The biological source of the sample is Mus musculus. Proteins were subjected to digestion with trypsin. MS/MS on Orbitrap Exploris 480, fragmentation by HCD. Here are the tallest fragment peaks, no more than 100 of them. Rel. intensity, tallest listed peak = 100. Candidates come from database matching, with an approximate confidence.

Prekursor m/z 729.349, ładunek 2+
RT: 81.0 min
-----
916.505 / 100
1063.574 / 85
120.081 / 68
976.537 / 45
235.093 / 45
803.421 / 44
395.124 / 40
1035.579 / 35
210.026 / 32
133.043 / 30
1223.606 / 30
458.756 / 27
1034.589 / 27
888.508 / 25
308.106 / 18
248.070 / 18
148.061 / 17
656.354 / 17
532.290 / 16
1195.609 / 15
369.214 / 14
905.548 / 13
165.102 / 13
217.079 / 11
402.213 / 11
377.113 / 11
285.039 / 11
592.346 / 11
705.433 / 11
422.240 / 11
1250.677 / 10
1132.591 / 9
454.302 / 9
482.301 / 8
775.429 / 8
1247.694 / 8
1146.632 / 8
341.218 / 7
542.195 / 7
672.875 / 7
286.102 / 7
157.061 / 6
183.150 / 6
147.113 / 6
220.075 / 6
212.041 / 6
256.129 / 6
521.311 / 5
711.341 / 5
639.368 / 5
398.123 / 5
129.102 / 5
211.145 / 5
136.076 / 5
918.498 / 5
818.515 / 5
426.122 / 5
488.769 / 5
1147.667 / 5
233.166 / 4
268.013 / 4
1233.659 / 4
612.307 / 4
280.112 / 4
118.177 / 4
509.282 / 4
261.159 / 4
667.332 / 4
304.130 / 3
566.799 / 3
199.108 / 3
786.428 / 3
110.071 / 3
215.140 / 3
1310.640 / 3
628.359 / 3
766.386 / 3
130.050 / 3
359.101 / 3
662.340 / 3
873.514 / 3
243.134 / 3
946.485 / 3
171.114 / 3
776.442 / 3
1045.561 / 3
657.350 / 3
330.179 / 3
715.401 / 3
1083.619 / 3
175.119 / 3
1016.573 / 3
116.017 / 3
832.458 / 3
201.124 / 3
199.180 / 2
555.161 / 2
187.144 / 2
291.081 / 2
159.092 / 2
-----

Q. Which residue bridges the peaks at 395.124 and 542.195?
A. The peaks are 147.071 apart, matching phenylalanine (F) with residue mass 147.068.

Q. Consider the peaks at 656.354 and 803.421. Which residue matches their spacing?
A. Difference 147.067, in line with phenylalanine (F) (residue mass 147.068).

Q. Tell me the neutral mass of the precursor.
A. M = (m/z − 1.00728) × 2 = 1456.683 Da.

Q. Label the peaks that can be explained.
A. y_1 +E = 148.061 | y_2 +S = 235.093 | y_3 +C[Carbamidomethyl] = 395.124 | y_4 +F = 542.195 | b_5 = 509.282 | b_6 +F = 656.354 | b_7 +F = 803.421 | b_7++ = 402.213 | b_8 +L = 916.505 | b_8++ = 458.756 | b_9 +F = 1063.574 | b_9++ = 532.290 | b_10 +C[Carbamidomethyl] = 1223.606 | b_10++ = 612.307 | b_11 +S = 1310.640 | y_1-H2O = 130.050 | y_3-H2O = 377.113 | b_9-H2O = 1045.561 | a_6 = 628.359 | a_7 = 775.429 | a_8 = 888.508 | a_9 = 1035.579 | a_10 = 1195.609 | internal C[Carbamidomethyl]S-CO = 220.075 | internal FL-CO = 233.166 | internal C[Carbamidomethyl]S = 248.070 | internal PSA = 256.129 | internal FL = 261.159 | internal FC[Carbamidomethyl]-CO = 280.112 | internal FC[Carbamidomethyl] = 308.106 | F immonium = 120.081 | C(cam) immonium = 133.043

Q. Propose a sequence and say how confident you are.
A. {"RPPSAFFLFC[Carbamidomethyl]SE": "99%"}